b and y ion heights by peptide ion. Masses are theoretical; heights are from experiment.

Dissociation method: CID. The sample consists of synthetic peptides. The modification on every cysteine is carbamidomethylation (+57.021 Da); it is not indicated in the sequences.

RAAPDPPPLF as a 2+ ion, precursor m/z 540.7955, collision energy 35
> 166.09 50 [y_1]
> 279.17 20 [y_2]
> 353.19 50 [b_7^2+]
> 376.22 230 [y_3]
> 401.71 220 [b_8^2+]
> 458.26 580 [b_9^2+]
> 473.28 60 [y_4]
> 511.26 1000 [b_5]
> 570.33 930 [y_5]
> 608.32 60 [b_6]
> 705.37 40 [b_7]
> 802.42 30 [b_8]
> 853.45 10 [y_8]
> 915.50 120 [b_9]

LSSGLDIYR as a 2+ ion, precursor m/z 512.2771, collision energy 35
> 175.12 65 [y_1]
> 201.12 210 [b_2]
> 288.16 16 [b_3]
> 338.18 194 [y_2]
> 340.19 16 [y_5^2+]
> 345.18 48 [b_4]
> 368.70 32 [y_6^2+]
> 412.22 177 [y_7^2+]
> 451.27 161 [y_3]
> 455.74 65 [y_8^2+]
> 458.26 177 [b_5]
> 566.29 468 [y_4]
> 573.29 65 [b_6]
> 679.38 129 [y_5]
> 686.37 65 [b_7]
> 736.40 210 [y_6]
> 823.43 1000 [y_7]
> 849.44 32 [b_8]
> 910.46 161 [y_8]

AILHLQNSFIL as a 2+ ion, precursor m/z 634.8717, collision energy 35
> 245.19 80 [y_2]
> 392.25 10 [y_3]
> 479.29 10 [y_4]
> 512.78 350 [b_9^2+]
> 548.36 10 [b_5]
> 569.32 1000 [b_10^2+]
> 593.33 30 [y_5]
> 599.35 30 [y_10^2+]
> 676.41 50 [b_6]
> 790.46 40 [b_7]
> 877.49 50 [b_8]
> 1024.56 470 [b_9]
> 1137.64 40 [b_10]